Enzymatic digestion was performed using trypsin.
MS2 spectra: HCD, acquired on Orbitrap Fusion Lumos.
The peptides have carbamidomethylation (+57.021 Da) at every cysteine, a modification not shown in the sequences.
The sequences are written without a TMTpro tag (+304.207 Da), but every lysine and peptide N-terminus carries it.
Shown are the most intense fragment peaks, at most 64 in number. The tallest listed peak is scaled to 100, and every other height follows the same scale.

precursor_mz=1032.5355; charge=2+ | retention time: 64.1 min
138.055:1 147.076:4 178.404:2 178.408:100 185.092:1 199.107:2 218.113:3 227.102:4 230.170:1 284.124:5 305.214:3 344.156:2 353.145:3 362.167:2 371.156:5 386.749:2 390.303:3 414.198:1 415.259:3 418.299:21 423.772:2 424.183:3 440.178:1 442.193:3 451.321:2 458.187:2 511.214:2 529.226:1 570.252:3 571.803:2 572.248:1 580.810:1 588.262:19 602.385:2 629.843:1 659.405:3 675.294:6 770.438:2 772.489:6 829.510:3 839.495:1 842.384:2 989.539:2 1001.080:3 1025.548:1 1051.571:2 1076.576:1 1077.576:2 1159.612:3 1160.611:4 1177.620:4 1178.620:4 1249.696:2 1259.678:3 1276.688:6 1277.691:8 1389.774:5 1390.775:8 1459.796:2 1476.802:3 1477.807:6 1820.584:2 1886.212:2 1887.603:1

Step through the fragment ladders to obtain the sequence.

The precursor sits at m/z 1032.5355 with charge 2+, so the neutral mass is 2063.056 Da.

y series, reading in from the C-terminus, initial value water plus a proton (19.018):
y1 147.076: +128.058 = Q
y2 218.113: +71.037 = A
y4 362.167: +144.054 = a gap consistent with G + S
y6 588.262: +226.095 = a gap consistent with E + P
y7 675.294: +87.032 = S
From the last y ion up to MH+: 1388.77 = a gap that this step does not resolve

b series (read from the N-terminus; start 1.007, a proton):
b1 418.299: +417.292 = L/I with the terminal +304.21
b3 602.385: +184.086 = a gap consistent with P + S
b4 659.405: +57.020 = G
b5 772.489: +113.084 = L/I
b6 829.510: +57.021 = G
b7 989.539: +160.029 = C(+57.02)
b8 1076.576: +87.037 = S
b9 1177.620: +101.044 = T
b10 1276.688: +99.068 = V
b11 1389.774: +113.086 = L/I
b12 1476.802: +87.028 = S

The steps fix L<184.086>GLGCSTVLS<226.095><144.054>AQ, where a mass stands for residues that they leave open. L stands for leucine or isoleucine, which have the same mass.

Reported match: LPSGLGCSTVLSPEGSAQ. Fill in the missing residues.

The gap of 184.086 is PS, calculated 184.085.
The gap of 226.095 is PE, calculated 226.095.
The gap of 144.054 is GS, calculated 144.053.
Its calculated mass is 2063.053 Da, and the precursor gives 2063.056.

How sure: 99%
Marked peaks: 147.076 = y1, 218.113 = y2, 362.167 = y4, 588.262 = y6, 675.294 = y7, 418.299 = b1, 602.385 = b3, 659.405 = b4, 772.489 = b5, 829.510 = b6, 989.539 = b7, 1076.576 = b8, 1177.620 = b9, 1276.688 = b10, 1389.774 = b11, 1476.802 = b12, 344.156 = y4-H2O, 570.252 = y6-H2O, 1159.612 = b9-H2O, 390.303 = a1, 284.124 = int(PEG), 371.156 = int(SPEG), 442.193 = int(PEGSA), 572.248 = int(PSGLGC), 305.214 = intact tag, 1178.620 = b9 13C, 1277.691 = b10 13C, 1390.775 = b11 13C